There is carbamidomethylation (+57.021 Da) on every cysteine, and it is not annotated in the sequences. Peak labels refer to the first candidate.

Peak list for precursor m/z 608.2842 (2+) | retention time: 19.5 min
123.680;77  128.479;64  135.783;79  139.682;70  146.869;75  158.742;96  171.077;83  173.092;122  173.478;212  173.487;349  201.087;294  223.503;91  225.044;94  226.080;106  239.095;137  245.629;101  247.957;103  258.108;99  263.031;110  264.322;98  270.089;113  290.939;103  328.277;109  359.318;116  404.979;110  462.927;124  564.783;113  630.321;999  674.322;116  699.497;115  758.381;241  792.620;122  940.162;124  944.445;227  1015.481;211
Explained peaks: 173.09 (a2) | 201.09 (b2) | 258.11 (int. EAG) | 630.32 (y6) | 758.38 (y7) | 944.45 (y9) | 1015.48 (y10)
Peptide: AEAGEQPGTAER 90%
PTMs: none; Theoretical neutral mass: 1214.5527 Da; Error: +0.9 ppm; Explained intensity: 41%; Bonds covered: 4 of 11; Source protein: Ribosomal RNA processing protein 1 homolog A (RRP1, P56182); Protein positions: 404-415; Species: Homo sapiens; Residues the ladder does not order: A1-E2, G4-E5, P7-R12

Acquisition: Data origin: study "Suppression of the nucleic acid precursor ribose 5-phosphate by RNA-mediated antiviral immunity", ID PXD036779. The biological material was derived from Homo sapiens. The study asks how the antiviral kinase PKR changes host glucose metabolism, and proposes that it phosphorylates and inhibits ribose 5-phosphate isomerase A (RPIA). In this proteomics part, split-Venus-tagged RPIA was co-expressed in PKR-suppressed HEK293 cells with either wild-type PKR or kinase-dead PKR (K296R). Complexes were captured by GFP-Trap to map phosphorylated residues. Conditions of this sample: strain: HEK293 (PKR suppressed); material: cells; time: 48 h after transfection; extract: GFP-Trap pull-down, tryptic digest. The proteins were cleaved with trypsin. Instrument: Orbitrap Fusion.